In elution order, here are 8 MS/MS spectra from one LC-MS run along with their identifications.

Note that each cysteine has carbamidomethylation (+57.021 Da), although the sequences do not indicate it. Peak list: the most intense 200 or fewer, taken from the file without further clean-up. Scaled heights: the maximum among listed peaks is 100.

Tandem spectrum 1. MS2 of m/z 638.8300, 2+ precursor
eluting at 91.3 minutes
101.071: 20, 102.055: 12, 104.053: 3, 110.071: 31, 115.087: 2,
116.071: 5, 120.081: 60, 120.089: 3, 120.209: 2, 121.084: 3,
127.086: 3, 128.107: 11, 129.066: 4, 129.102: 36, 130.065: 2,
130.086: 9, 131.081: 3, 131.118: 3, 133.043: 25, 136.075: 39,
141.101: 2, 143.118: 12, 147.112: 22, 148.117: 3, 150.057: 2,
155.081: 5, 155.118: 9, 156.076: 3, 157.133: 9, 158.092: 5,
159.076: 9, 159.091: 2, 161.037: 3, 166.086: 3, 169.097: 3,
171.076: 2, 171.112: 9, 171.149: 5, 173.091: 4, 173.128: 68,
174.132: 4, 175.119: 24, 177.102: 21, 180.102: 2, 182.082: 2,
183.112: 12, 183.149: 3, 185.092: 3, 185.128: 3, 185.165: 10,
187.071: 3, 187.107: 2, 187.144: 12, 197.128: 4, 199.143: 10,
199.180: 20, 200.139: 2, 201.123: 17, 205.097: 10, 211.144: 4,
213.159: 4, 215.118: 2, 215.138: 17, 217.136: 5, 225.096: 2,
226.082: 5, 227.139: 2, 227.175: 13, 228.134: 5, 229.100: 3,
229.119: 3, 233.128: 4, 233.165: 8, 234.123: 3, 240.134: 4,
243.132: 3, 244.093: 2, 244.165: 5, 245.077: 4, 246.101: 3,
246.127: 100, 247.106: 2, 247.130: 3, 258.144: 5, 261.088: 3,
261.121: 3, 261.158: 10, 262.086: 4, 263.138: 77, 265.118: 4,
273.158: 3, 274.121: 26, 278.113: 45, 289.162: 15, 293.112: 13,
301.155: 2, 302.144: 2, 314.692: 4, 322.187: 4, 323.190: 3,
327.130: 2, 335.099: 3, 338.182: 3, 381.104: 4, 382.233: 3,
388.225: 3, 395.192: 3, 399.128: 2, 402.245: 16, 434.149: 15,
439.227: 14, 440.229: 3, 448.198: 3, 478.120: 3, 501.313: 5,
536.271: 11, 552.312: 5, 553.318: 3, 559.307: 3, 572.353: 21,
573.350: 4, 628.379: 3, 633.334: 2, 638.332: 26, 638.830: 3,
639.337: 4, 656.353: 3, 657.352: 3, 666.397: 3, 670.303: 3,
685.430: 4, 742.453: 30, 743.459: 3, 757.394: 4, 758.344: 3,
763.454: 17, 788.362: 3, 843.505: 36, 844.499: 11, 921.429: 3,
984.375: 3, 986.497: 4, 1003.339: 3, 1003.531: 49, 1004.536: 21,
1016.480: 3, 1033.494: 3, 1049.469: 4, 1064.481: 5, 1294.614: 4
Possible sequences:
  CLCTGLAVIGGR (prob. 0.99)
Formula: C52H93N17O16S2; Precursor error: +2.1 ppm; Order not fixed by the main ion series: C1-L2
Peak annotations:
133.043	a1+
158.092	y1-NH3+
175.119	y1+
228.134	IGG internal
246.127	a2+
247.130	a2+ isotope
274.121	b2+
289.162	y3+
402.245	y4+
434.149	b3+
501.313	y5+
572.353	y6+
638.830	parent++
639.337	parent++ isotope
685.430	y7+
742.453	y8+
743.459	y8+ isotope
843.505	y9+
986.497	y10-NH3+
1003.531	y10+
1004.536	y10+ isotope

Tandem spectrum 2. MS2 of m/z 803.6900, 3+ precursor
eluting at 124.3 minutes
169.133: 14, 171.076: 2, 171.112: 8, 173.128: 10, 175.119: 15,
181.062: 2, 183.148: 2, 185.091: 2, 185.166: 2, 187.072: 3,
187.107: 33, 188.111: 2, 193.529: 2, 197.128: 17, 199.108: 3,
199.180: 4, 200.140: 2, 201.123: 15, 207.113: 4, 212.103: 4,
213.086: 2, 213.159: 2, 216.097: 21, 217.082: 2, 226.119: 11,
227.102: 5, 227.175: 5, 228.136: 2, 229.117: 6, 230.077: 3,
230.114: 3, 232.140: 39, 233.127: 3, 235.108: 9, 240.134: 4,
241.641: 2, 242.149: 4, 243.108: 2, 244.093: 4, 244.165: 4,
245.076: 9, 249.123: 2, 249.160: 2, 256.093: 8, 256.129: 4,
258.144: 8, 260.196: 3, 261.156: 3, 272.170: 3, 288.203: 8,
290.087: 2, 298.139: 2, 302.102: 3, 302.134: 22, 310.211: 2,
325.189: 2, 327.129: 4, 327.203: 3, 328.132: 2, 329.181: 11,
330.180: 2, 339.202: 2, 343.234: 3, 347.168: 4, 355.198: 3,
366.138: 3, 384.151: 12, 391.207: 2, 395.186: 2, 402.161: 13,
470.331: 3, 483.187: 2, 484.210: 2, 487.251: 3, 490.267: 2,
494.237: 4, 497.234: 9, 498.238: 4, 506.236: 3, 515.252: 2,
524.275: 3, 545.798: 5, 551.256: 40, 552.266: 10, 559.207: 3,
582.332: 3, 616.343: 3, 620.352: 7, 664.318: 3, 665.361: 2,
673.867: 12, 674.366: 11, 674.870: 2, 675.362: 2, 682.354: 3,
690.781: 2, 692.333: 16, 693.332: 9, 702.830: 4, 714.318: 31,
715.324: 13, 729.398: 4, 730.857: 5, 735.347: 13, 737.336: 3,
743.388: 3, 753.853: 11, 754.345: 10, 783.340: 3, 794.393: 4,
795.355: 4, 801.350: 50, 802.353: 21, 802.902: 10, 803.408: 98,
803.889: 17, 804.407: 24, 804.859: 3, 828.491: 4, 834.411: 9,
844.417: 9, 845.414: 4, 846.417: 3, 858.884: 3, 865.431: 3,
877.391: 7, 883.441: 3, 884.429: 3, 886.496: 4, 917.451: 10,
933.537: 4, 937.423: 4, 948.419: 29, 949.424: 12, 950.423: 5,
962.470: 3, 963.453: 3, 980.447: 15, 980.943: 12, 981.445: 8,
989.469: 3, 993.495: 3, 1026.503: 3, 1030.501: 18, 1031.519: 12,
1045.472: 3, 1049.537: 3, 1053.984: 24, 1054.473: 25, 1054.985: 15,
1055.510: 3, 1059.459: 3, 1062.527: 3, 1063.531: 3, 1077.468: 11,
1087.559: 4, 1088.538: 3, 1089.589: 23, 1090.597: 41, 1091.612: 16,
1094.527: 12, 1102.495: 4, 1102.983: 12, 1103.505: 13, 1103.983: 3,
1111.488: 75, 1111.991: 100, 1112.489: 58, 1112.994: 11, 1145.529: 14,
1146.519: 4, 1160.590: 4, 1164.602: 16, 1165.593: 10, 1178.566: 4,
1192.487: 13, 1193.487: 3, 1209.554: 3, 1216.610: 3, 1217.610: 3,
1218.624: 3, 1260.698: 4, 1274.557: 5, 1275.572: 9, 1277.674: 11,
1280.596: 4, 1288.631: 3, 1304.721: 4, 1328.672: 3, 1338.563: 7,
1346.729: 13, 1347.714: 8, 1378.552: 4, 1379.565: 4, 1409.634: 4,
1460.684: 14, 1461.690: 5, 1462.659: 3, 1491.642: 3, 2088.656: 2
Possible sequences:
  SVDFSRPQLGEDEFSYGFDGR selected as M+1 (prob. 0.90)
Formula: C106H150N28O37; Order not fixed by the main ion series: S1-V2, S5-R6, P7-Q8
Peak annotations:
171.112	LG internal
175.119	y1+
187.072	GE internal
187.107	b2+
188.111	b2+ isotope
207.113	FS-CO internal
217.082	ED-CO internal
226.119	PQ internal
232.140	y2+
235.108	FS internal
242.149	QL internal
245.076	ED internal
302.134	b3+
339.202	PQL internal
347.168	y3+
391.207	FSR internal
483.187	YGFD internal
494.237	y4+
506.236	DFSR internal
551.256	y5+
692.333	b6+
693.332	b6+ isotope
714.318	y6+
715.324	y6+ isotope
783.340	y7-H2O+
795.355	b14-H2O++
801.350	y7+
802.353	y7+ isotope
858.884	y15++
917.451	b8+
948.419	y8+
949.424	y8+ isotope
950.423	y8+ 2nd isotope
980.447	y17++
980.943	y17++ isotope
981.445	y17++ 2nd isotope
1045.472	y18-NH3++
1053.984	y18++
1059.459	y9-H2O+
1077.468	y9+
1087.559	b10+
1102.495	y19-H2O++
1102.983	y19-NH3++
1111.488	y19++
1111.991	y19++ isotope
1112.489	y19++ 2nd isotope
1112.994	y19++ 3rd isotope
1192.487	y10+
1193.487	y10+ isotope
1216.610	b11+
1217.610	b11+ isotope
1378.552	y12+
1379.565	y12+ isotope
1460.684	b13+
1461.690	b13+ isotope
1491.642	y13+

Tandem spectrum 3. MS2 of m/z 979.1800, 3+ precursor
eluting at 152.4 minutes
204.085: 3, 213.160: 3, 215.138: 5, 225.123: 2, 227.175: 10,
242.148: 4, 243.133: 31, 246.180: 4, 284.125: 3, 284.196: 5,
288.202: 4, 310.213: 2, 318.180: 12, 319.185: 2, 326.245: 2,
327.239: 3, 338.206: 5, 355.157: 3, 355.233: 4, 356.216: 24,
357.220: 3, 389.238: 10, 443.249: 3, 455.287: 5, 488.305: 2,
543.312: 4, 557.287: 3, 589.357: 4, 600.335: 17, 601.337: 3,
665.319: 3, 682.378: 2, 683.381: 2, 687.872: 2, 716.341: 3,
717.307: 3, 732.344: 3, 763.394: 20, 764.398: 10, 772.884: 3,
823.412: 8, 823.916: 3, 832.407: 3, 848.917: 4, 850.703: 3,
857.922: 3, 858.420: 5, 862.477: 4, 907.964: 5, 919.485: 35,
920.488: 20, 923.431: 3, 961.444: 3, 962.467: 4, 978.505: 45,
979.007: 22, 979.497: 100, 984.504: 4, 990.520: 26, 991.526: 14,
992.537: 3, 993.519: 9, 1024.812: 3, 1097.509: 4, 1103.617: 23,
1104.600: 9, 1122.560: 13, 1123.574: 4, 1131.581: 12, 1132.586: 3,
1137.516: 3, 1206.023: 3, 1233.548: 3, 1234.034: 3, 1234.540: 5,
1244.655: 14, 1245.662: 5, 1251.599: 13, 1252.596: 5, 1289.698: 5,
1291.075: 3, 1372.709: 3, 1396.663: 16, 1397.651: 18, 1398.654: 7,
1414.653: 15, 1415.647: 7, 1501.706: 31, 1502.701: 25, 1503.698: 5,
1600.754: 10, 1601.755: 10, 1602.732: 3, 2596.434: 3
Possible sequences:
  LLSRPDGSASFLQGDTSVLAGVYGPAEVK selected as M+1 (prob. 0.90)
Formula: C130H208N34O43; Order not fixed by the main ion series: S3-D6, G7-S10, G14-D15, S17-V18, P25-E27, V28-K29
Peak annotations:
227.175	b2+
242.148	LAG internal
246.180	y2+
284.196	VLA internal
543.312	y5+
557.287	b11-H2O++
600.335	y6+
601.337	y6+ isotope
682.378	b6+
683.381	b6+ isotope
763.394	y7+
764.398	y7+ isotope
772.884	b15++
823.412	b16++
823.916	b16++ isotope
857.922	b17-H2O++
858.420	b17-NH3++
862.477	y8+
907.964	b18-NH3++
919.485	y9+
920.488	y9+ isotope
984.504	b10+
990.520	y10+
991.526	y10+ isotope
992.537	y10+ 2nd isotope
1103.617	y11+
1131.581	b11+
1132.586	b11+ isotope
1244.655	b12+
1245.662	b12+ isotope
1289.698	y13+
1372.709	b13+

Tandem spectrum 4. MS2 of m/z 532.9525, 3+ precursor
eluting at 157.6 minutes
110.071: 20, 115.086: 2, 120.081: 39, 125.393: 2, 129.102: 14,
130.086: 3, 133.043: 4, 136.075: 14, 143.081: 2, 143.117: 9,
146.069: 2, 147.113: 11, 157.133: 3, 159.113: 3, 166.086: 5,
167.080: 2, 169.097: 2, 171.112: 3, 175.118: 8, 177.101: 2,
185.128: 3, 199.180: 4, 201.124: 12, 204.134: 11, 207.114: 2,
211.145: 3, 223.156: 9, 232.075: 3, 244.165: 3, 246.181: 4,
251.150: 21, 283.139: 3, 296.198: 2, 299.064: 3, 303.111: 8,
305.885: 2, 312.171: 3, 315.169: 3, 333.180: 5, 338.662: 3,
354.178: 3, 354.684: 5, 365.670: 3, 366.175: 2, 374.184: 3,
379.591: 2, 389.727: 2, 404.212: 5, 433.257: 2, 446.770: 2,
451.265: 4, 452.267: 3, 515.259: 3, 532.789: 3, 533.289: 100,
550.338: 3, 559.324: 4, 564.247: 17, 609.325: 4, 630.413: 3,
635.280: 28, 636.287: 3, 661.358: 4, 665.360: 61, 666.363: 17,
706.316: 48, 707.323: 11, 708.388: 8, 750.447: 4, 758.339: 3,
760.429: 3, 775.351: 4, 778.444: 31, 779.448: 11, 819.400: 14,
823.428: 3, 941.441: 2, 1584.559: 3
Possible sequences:
  HISLVDLLAACAEGK (prob. 0.99)
Formula: C69H117N19O22S; Precursor error: +1.0 ppm; Order not fixed by the main ion series: H1-I2, S3-L4
Peak annotations:
110.071	imm. H
115.086	AA-CO internal
129.102	y1-H2O+
130.086	y1-NH3+
133.043	imm. C(cam)
143.081	AA internal
147.113	y1+
157.133	LA-CO internal
185.128	LA internal
201.124	IS internal
204.134	y2+
223.156	a2+
232.075	AC internal
251.150	b2+
303.111	AAC internal
315.169	y3-H2O+
333.180	y3+
389.727	b7++
404.212	y4+
433.257	b4-H2O+
451.265	b4+
515.259	y10-H2O++
550.338	b5+
564.247	y5+
635.280	y6+
636.287	y6+ isotope
665.360	b6+
666.363	b6+ isotope
706.316	y7+
707.323	y7+ isotope
750.447	a7+
760.429	b7-H2O+
778.444	b7+
779.448	b7+ isotope
819.400	y8+

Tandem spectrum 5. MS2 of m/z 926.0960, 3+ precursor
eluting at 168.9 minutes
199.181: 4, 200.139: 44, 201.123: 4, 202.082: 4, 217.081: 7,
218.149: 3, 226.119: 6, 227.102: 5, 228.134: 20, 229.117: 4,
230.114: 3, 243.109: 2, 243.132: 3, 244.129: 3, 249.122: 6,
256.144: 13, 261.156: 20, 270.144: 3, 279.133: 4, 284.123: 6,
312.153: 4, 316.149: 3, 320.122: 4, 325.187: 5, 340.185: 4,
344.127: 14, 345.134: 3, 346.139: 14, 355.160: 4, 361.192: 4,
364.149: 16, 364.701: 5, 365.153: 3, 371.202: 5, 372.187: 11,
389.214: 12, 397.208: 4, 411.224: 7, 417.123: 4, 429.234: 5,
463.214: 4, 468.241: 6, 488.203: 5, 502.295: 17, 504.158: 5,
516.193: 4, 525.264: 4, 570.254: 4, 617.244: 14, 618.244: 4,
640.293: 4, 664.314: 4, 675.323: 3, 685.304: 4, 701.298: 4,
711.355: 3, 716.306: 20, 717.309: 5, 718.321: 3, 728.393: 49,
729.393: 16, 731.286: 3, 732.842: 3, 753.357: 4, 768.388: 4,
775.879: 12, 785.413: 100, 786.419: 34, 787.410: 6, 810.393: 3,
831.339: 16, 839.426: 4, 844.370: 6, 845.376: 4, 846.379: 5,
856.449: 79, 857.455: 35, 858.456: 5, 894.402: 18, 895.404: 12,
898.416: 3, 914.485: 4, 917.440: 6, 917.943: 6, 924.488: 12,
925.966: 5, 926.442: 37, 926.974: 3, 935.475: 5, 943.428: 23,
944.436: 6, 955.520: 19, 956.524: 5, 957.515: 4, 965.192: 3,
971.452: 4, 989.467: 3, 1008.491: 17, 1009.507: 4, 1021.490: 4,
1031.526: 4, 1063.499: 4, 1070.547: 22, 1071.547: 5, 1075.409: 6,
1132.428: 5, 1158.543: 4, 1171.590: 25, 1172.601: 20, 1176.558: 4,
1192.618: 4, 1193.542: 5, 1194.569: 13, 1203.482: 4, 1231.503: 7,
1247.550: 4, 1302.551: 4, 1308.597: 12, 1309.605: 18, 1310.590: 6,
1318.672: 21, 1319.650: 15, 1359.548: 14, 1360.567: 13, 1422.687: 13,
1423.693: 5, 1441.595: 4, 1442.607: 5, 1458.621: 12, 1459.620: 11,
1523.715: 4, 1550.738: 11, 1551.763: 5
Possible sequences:
  NLPMDCLVDEDGVFTDVAGPELQNK (prob. 0.99)
Formula: C118H186N30O43S2; Precursor error: -2.5 ppm; Order not fixed by the main ion series: N1-L2, M4-C6, D9-G12, P20-E21, N24-K25
Peak annotations:
200.139	a2+
217.081	TD internal
226.119	AGP internal
227.102	PE internal
228.134	b2+
243.109	QN internal
243.132	EL internal
244.129	y2-NH3+
249.122	FT internal
261.156	y2+
284.123	GPE internal
316.149	TDV internal
325.187	b3+
340.185	PEL internal
344.127	PMD internal
346.139	FTD-H2O internal
355.160	AGPE internal
364.149	FTD internal
364.701	y6++
365.153	FTD internal isotope
371.202	y3-H2O+
372.187	y3-NH3+
389.214	y3+
397.208	GPEL internal
417.123	DEDG internal
502.295	y4+
504.158	PMDC internal
617.244	PMDCL internal
618.244	PMDCL internal isotope
716.306	PMDCLV internal
717.309	PMDCLV internal isotope
728.393	y6+
729.393	y6+ isotope
731.286	b6+
768.388	y7-NH3+
785.413	y7+
786.419	y7+ isotope
839.426	y8-NH3+
844.370	b7+
845.376	b7+ isotope
856.449	y8+
857.455	y8+ isotope
858.456	y8+ 2nd isotope
917.440	y17++
917.943	y17++ isotope
943.428	b8+
944.436	b8+ isotope
955.520	y9+
956.524	y9+ isotope
1070.547	y10+
1071.547	y10+ isotope
1171.590	y11+
1172.601	y11+ isotope
1318.672	y12+
1359.548	b12+
1441.595	b13-NH3+
1442.607	b13-NH3+ isotope
1458.621	b13+
1459.620	b13+ isotope

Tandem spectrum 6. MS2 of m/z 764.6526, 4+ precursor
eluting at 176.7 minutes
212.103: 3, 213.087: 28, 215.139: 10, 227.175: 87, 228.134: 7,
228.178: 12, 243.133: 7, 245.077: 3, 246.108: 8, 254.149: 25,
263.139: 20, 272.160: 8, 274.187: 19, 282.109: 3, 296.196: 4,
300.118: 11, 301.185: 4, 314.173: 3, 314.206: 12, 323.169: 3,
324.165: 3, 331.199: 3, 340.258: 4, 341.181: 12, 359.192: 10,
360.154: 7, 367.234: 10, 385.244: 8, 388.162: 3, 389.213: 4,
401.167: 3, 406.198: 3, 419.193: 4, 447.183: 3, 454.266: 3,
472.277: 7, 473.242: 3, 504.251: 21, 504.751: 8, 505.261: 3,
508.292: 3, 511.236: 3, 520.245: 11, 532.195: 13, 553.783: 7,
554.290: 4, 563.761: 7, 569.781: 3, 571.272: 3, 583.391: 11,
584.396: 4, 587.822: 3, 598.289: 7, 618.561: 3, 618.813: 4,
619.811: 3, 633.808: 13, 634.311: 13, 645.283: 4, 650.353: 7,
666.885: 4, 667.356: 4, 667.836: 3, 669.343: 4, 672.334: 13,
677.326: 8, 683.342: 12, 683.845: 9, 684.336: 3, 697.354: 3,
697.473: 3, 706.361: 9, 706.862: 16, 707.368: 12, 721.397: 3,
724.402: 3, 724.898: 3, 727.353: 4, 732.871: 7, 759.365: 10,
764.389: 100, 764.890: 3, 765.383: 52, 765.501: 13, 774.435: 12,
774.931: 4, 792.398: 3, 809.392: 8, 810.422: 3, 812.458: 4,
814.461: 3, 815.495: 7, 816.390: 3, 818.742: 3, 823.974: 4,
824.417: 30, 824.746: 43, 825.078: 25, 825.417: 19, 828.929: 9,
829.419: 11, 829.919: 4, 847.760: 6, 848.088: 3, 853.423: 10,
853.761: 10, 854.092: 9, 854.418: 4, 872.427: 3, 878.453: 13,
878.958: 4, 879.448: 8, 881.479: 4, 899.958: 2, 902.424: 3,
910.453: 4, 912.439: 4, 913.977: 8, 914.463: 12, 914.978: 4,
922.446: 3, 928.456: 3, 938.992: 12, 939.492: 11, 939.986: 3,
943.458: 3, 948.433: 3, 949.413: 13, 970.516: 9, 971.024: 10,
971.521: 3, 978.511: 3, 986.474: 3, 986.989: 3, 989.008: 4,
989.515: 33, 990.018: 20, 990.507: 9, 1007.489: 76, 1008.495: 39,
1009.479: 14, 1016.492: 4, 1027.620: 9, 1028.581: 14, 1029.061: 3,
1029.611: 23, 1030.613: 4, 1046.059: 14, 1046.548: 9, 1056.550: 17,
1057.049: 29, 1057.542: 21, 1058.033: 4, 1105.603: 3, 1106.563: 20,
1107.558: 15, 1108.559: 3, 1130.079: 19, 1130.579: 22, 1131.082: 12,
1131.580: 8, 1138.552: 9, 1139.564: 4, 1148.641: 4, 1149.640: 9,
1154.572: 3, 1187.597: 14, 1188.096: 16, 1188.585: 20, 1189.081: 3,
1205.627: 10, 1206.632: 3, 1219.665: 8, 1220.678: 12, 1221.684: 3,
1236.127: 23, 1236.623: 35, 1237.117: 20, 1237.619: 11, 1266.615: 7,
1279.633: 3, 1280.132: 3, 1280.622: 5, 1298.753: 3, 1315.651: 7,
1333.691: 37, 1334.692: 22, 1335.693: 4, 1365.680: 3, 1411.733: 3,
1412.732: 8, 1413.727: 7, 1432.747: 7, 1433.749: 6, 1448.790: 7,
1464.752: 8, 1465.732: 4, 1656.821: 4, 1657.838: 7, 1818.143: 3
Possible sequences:
  LLLSASPDFGDIAVSHVGAVVPTHGFSSFK (prob. 0.99)
Formula: C141H215N35O41; Precursor error: -0.1 ppm; Order not fixed by the main ion series: S4-A5, G10-D11, S15-H16, G18-A19, G25-K30
Peak annotations:
227.175	b2+
228.134	VGA internal
228.178	b2+ isotope
246.108	SAS internal
254.149	LSA-H2O internal
272.160	LSA internal
282.109	SPD-H2O internal
296.196	VVP internal
300.118	SPD internal
314.206	LLS internal
324.165	VSH internal
340.258	b3+
359.192	LSAS internal
360.154	PDF internal
367.234	AVVP internal
385.244	LLSA internal
447.183	SPDF internal
504.251	y9++
504.751	y9++ isotope
553.783	y10++
554.290	y10++ isotope
598.289	y5-NH3+
645.283	PDFGDI internal
667.356	y13++
672.334	y6+
809.392	y7+
824.417	y24+++
824.746	y24+++ isotope
825.078	y24+++ 2nd isotope
825.417	y24+++ 3rd isotope
828.929	y16++
853.423	y25+++
853.761	y25+++ isotope
854.092	y25+++ 2nd isotope
878.453	y17++
878.958	y17++ isotope
910.453	y8+
913.977	y18++
970.516	y19++
971.024	y19++ isotope
971.521	y19++ 2nd isotope
1007.489	y9+
1008.495	y9+ isotope
1056.550	y21++
1057.049	y21++ isotope
1057.542	y21++ 2nd isotope
1106.563	y10+
1107.558	y10+ isotope
1108.559	y10+ 2nd isotope
1130.079	y22++
1130.579	y22++ isotope
1131.082	y22++ 2nd isotope
1131.580	y22++ 3rd isotope
1187.597	y23++
1188.096	y23++ isotope
1205.627	y11+
1206.632	y11+ isotope
1236.127	y24++
1236.623	y24++ isotope
1237.117	y24++ 2nd isotope
1237.619	y24++ 3rd isotope
1279.633	y25++
1280.132	y25++ isotope
1280.622	y25++ 2nd isotope
1333.691	y13+
1334.692	y13+ isotope
1335.693	y13+ 2nd isotope
1432.747	y14+
1433.749	y14+ isotope
1656.821	y16+
1657.838	y16+ isotope

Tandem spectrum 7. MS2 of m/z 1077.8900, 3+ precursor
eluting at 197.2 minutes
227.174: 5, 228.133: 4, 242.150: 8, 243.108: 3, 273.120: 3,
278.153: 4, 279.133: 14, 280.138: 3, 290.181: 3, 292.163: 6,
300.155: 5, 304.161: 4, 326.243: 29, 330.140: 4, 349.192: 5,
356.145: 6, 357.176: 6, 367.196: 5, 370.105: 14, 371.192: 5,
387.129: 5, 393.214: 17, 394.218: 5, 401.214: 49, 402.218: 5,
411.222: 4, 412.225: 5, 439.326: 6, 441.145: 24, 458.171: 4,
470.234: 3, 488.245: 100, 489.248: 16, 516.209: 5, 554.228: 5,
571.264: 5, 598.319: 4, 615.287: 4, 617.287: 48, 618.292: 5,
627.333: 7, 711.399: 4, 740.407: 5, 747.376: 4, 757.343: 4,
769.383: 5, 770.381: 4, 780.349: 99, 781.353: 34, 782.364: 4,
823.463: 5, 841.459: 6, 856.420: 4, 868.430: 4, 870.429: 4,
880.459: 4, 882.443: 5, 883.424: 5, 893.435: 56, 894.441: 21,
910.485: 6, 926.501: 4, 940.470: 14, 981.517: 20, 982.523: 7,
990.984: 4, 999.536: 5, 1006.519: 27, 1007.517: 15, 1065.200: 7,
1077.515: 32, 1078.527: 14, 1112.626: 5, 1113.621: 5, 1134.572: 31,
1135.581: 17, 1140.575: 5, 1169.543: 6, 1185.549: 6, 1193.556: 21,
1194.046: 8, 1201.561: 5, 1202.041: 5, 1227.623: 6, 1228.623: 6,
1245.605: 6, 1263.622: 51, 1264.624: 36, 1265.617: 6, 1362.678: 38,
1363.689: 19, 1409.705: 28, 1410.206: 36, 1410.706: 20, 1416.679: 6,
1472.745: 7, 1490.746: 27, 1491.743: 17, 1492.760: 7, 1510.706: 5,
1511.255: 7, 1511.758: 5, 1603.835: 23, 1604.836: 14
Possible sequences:
  VLILDDATSALDANSQLQVEQLLYESPER selected as M+1 (prob. 0.90)
Formula: C140H228N36O51; Order not fixed by the main ion series: V1-I3, D5-A7, S9-A10, D12-Q16, E28-R29
Peak annotations:
227.174	LI internal
228.133	QV internal
242.150	QL internal
273.120	ANS internal
300.155	ALD internal
304.161	y2+
326.243	b3+
330.140	NSQ internal
357.176	QVE internal
371.192	EQL internal
401.214	y3+
402.218	y3+ isotope
439.326	b4+
470.234	y4-H2O+
488.245	y4+
489.248	y4+ isotope
617.287	y5+
618.292	y5+ isotope
740.407	b7+
780.349	y6+
781.353	y6+ isotope
823.463	b8-H2O+
841.459	b8+
893.435	y7+
894.441	y7+ isotope
910.485	b9-H2O+
981.517	b10-H2O+
982.523	b10-H2O+ isotope
999.536	b10+
1006.519	y8+
1007.517	y8+ isotope
1112.626	b11+
1113.621	b11+ isotope
1134.572	y9+
1135.581	y9+ isotope
1245.605	y10-H2O+
1263.622	y10+
1264.624	y10+ isotope
1265.617	y10+ 2nd isotope
1362.678	y11+
1363.689	y11+ isotope
1472.745	y12-H2O+
1490.746	y12+
1491.743	y12+ isotope
1603.835	y13+
1604.836	y13+ isotope

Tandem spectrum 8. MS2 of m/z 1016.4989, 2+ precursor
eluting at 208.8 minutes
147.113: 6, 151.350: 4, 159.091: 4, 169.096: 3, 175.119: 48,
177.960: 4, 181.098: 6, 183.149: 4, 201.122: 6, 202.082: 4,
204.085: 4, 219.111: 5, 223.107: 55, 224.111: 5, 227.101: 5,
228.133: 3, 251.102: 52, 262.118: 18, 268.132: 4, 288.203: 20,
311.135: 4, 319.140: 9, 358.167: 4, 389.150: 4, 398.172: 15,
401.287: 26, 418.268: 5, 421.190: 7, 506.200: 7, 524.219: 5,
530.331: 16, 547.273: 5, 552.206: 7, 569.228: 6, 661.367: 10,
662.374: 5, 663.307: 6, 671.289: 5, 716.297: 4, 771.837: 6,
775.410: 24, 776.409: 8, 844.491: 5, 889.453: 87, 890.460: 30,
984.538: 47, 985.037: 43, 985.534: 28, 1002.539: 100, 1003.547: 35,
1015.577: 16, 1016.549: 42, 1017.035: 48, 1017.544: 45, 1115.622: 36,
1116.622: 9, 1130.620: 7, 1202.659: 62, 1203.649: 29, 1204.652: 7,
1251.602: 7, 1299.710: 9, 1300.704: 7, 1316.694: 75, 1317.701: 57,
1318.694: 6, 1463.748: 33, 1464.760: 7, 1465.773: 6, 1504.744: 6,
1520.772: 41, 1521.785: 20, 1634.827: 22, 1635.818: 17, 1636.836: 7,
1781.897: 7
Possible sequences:
  SYFNGFNSLLNNMELIR (prob. 0.99)
Formula: C91H138N24O27S; Precursor error: -2.5 ppm; Order not fixed by the main ion series: S1-Y2
Peak annotations:
175.119	y1+
201.122	SL internal
202.082	NS internal
223.107	a2+
224.111	a2+ isotope
228.133	LN internal
251.102	b2+
262.118	FN internal
288.203	y2+
319.140	FNG internal
398.172	b3+
401.287	y3+
530.331	y4+
552.206	b5-NH3+
569.228	b5+
661.367	y5+
662.374	y5+ isotope
716.297	b6+
775.410	y6+
776.409	y6+ isotope
889.453	y7+
890.460	y7+ isotope
984.538	y8-H2O+
985.534	y8-H2O+ isotope
1002.539	y8+
1003.547	y8+ isotope
1115.622	y9+
1116.622	y9+ isotope
1202.659	y10+
1316.694	y11+
1317.701	y11+ isotope
1318.694	y11+ 2nd isotope
1463.748	y12+
1464.760	y12+ isotope
1465.773	y12+ 2nd isotope
1520.772	y13+
1521.785	y13+ isotope
1634.827	y14+
1635.818	y14+ isotope
1781.897	y15+

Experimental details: The sample is from Homo sapiens. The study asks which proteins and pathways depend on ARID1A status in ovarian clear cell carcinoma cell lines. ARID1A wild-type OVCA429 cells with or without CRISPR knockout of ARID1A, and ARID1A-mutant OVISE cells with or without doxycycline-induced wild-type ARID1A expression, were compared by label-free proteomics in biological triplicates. Recorded for this sample: material: cultured cells; medium: RPMI 1640 with 10% fetal calf serum. The method of fragmentation was HCD.